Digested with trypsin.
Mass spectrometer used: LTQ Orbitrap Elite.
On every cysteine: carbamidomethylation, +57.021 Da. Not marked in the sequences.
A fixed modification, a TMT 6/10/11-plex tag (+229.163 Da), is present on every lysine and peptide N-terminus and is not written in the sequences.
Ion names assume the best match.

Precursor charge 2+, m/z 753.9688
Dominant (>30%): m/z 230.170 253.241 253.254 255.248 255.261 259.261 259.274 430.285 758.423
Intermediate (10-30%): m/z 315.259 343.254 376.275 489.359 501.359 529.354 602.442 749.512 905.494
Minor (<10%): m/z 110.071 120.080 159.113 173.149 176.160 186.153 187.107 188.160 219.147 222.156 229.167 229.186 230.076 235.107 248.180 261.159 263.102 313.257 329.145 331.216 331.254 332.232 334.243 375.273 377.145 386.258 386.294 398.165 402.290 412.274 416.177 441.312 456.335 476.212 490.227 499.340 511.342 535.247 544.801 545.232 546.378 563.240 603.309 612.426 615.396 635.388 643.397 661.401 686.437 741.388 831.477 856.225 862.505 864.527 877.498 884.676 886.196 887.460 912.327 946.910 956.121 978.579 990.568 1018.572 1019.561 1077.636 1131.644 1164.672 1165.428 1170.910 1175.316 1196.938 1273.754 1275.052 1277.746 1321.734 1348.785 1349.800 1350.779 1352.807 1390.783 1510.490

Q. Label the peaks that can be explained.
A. y1 +K at 376.275, y2 +I at 489.359, y3 +I at 602.442, y4 +F at 749.512, y5 +D at 864.527, y6 +N at 978.579, y7 +V at 1077.636, y8 +S at 1164.672, b1 +L at 343.254, b2 +S at 430.285, b3 +V at 529.354, b4 +N at 643.397, b5 +D at 758.423, b6 +F at 905.494, b7 +I at 1018.572, b2-H2O at 412.274, b3-H2O at 511.342, b5-NH3 at 741.388, a1 at 315.259, a2 at 402.290, a3 at 501.359, a6 at 877.498, int. VND at 329.145, int. NDF at 377.145, int. SVND at 416.177, int. VNDF at 476.212, int. NDFI at 490.227, imm. F at 120.080, intact tag at 230.170

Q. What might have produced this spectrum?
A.
* LSVNDFIIK - confident, 99%